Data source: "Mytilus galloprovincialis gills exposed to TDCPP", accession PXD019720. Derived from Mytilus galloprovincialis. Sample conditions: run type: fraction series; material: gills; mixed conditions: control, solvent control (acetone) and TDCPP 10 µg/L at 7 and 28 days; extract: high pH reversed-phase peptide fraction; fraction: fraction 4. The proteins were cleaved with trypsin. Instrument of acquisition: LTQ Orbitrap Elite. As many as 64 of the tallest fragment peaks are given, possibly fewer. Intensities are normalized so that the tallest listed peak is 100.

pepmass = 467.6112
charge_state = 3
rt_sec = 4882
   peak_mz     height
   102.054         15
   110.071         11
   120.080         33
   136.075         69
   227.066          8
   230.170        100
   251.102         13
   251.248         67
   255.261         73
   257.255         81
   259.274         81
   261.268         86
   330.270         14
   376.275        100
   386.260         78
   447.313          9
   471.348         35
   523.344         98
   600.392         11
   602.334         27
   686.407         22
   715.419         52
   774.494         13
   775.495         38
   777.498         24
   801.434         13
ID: LK(+229.16)EDYFK(+229.16) (near certain)
Mods: a TMT 6/10/11-plex tag on K2 and a TMT 6/10/11-plex tag on K7; Calculated mass: 1399.8117 Da; Precursor mass error: +0.1 ppm; Matched intensity: 49%; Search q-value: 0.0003; Observed mass: 1399.812 Da
Fragment annotation: 230.17 intact tag; 376.28 y1; 523.34 y2; 136.08 imm. Y; 715.42 b4; 471.35 b2; 120.08 imm. F; 602.33 internal K(+229.16)ED; 686.41 y3; 102.05 imm. E; 801.43 y4; 600.39 b3